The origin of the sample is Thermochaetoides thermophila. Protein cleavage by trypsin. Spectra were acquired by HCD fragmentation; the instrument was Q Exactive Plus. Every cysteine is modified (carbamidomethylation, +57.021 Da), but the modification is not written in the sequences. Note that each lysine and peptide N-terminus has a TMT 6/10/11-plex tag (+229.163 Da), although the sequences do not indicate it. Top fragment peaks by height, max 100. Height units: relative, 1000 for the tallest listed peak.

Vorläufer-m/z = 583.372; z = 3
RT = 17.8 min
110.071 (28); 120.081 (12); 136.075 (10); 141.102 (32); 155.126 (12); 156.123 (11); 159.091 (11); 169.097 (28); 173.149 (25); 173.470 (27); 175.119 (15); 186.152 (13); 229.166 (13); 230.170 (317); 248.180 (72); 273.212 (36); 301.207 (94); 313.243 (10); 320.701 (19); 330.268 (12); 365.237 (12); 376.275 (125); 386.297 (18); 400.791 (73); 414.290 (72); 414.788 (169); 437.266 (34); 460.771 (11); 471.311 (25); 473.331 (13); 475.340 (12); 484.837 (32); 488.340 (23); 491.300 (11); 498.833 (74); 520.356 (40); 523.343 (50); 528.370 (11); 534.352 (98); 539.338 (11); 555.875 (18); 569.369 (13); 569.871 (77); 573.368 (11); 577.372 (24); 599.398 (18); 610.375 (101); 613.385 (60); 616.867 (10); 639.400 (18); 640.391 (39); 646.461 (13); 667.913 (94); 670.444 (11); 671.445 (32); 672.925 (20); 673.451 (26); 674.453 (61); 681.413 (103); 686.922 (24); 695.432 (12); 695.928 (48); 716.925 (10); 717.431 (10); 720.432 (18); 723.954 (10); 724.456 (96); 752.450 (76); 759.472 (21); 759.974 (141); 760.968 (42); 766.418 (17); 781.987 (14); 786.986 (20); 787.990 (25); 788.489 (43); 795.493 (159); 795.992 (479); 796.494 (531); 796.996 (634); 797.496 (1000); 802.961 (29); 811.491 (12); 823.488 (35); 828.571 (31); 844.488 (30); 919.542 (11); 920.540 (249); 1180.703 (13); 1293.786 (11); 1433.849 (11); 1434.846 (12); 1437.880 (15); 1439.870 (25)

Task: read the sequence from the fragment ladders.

The precursor m/z of 583.372 at charge 3+ translates to a neutral mass of 1747.094 Da.

In the y series, reading runs from the C-terminus and begins at water plus a proton (19.018):
y1 376.275: +357.257 = K(+229.16)
y2 523.343: +147.068 = F
y3 610.375: +87.032 = S
y4 681.413: +71.038 = A
y5 752.450: +71.037 = A
y6 823.488: +71.038 = A
y7 920.540: +97.052 = P
From the final y ion to the whole peptide (MH+): 827.56 = a gap of unknown composition

b ladder from the N-terminus, baseline proton = 1.007:
b1 301.207: +300.200 = A with the terminal +229.16
b2 414.290: +113.083 = L/I
b3 471.311: +57.021 = G
b4 828.571: +357.260 = K(+229.16)

Spectrum assigned to ALGKPAAASFK (calc. 1747.096 Da). These steps cannot tell L from I.

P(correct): 0.99
Labelled peaks: 120.081 (Imm-F) | 230.170 (intact tag) | 273.212 (a_1) | 301.207 (b_1) | 376.275 (y_1) | 386.297 (a_2) | 414.290 (b_2) | 414.788 (b_4 2+) | 460.771 (y_7 2+) | 471.311 (b_3) | 498.833 (b_6 2+) | 523.343 (y_2) | 528.370 (int(LGK)) | 534.352 (b_7 2+) | 569.871 (b_8 2+) | 577.372 (prec-H2O 3+) | 610.375 (y_3) | 613.385 (b_9 2+) | 639.400 (y_8 2+) | 667.913 (y_9 2+) | 681.413 (y_4) | 686.922 (b_10 2+) | 724.456 (y_10 2+) | 752.450 (y_5) | 823.488 (y_6) | 828.571 (b_4) | 920.540 (y_7)